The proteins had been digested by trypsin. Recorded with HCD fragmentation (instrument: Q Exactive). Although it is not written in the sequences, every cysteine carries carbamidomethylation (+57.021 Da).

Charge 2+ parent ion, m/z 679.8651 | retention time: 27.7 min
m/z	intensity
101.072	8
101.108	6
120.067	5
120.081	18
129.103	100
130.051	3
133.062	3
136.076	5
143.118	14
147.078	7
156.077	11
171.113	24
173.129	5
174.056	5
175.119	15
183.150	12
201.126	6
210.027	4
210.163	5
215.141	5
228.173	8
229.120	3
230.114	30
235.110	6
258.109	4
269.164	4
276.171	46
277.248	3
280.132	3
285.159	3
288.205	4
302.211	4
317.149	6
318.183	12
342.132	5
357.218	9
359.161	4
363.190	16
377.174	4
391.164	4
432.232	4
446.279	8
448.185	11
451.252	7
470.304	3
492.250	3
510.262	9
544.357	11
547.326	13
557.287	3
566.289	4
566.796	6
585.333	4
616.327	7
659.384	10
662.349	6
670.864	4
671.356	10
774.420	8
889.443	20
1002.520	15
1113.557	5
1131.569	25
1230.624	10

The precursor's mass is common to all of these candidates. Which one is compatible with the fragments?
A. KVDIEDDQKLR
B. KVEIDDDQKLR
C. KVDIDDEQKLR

Option B. b and y ions that find a matching peak: 10 for A, 14 for B and 7 for C.

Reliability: 99%
Peak assignments:
imm Q 101.072
a1 101.108
y1 175.119
b2-H2O 210.163
b2 228.173
y2 288.205
b3 357.218
b4 470.304
y4 544.357
y9-H2O(2+) 557.287
y9(2+) 566.289
y9(2+) 13C 566.796
b5 585.333
y5 659.384
parent-H2O(2+) 670.864
parent-NH3(2+) 671.356
y6 774.420
y7 889.443
y8 1002.520
y9-H2O 1113.557
y9 1131.569
y10 1230.624